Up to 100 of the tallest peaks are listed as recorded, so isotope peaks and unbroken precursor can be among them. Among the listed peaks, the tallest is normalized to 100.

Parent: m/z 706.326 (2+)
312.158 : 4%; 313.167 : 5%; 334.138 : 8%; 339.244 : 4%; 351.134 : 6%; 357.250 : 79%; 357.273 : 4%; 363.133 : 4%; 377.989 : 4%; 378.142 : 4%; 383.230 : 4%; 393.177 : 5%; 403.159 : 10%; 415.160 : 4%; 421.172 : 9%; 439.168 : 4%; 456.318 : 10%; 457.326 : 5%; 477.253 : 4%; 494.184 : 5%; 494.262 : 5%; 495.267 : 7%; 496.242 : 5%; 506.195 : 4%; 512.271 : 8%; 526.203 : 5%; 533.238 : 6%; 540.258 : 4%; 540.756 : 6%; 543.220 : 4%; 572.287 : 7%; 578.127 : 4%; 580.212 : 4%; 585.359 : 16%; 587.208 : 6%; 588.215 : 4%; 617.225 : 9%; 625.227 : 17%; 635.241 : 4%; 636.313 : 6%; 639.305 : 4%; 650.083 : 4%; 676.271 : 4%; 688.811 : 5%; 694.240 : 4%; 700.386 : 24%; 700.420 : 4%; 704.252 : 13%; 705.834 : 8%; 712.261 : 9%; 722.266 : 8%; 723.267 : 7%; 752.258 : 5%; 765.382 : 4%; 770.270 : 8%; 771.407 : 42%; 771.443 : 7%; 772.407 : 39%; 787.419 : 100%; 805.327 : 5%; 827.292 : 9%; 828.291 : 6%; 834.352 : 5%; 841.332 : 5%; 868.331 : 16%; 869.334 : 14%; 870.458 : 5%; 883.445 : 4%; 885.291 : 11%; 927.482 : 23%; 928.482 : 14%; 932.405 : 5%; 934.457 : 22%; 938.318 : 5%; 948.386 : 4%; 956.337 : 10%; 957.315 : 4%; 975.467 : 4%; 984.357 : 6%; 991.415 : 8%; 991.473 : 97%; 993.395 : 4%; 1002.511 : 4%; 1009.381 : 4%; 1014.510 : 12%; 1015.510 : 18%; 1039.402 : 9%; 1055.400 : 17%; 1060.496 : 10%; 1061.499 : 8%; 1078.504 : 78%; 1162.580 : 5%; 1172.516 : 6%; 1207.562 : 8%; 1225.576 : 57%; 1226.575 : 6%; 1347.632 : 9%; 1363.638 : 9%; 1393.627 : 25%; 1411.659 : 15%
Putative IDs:
* ADFSGM(ox)SDEVPLK 99%
PTMs: oxidation on M6
Matched intensity: 57%
Cleavages seen: 9 of 12
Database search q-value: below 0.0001
Measured neutral mass: 1410.637 Da
Order not shown by the fragments: A1-D2, P11-K13
Identified fragments:
- b3, 334.138
- y3, 357.250
- a4, 393.177
- b4-H2O, 403.159
- b4, 421.172
- FSGM(ox) internal, 439.168
- y4, 456.318
- y4 isotope, 457.326
- y9++, 496.242
- y5, 585.359
- b6, 625.227
- b7-H2O, 694.240
- y6, 700.386
- b7, 712.261
- y7, 787.419
- b8, 827.292
- b8 isotope, 828.291
- y8-CH4SO, 870.458
- y9-CH4SO, 927.482
- y9-CH4SO isotope, 928.482
- y8, 934.457
- b9-H2O, 938.318
- b9, 956.337
- y9, 991.473
- y10-CH4SO, 1014.510
- b10, 1055.400
- y10-H2O, 1060.496
- y10-H2O isotope, 1061.499
- y10, 1078.504
- y11-H2O, 1207.562
- y11, 1225.576
- y11 isotope, 1226.575

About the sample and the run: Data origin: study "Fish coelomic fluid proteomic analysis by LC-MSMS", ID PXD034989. For digestion, trypsin was used. Instrument of acquisition: timsTOF Pro.